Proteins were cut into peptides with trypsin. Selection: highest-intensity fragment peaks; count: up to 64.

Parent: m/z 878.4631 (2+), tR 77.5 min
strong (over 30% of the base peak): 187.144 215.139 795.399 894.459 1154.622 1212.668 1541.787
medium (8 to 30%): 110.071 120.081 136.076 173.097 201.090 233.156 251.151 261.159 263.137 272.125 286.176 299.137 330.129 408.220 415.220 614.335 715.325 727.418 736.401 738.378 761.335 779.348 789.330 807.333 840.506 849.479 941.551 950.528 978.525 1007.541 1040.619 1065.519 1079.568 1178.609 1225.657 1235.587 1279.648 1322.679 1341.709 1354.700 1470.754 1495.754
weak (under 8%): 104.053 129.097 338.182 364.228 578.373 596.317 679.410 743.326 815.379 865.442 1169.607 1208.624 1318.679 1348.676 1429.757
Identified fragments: 614.335 (y5), 727.418 (y6), 840.506 (y7), 941.551 (y8), 1040.619 (y9), 1212.668 (y11), 1341.709 (y12), 1470.754 (y13), 1541.787 (y14), 215.139 (b2), 286.176 (b3), 415.220 (b4), 815.379 (b8), 1279.648 (b12), 187.144 (a2), 251.151 (internal LH), 272.125 (internal GDV), 330.129 (internal AEE), 104.053 (imm M), 110.071 (imm H)
Top candidate: TLAEEGDVTLLHLTML (99%)
Formula: C77H130N18O26S | Calculated monoisotopic mass: 1754.9124 Da | Mass error: -0.4 ppm | Cleavages seen: 10 of 15 | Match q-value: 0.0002 | Order not shown by the fragments: T1-L2, G6-D7, L13-L16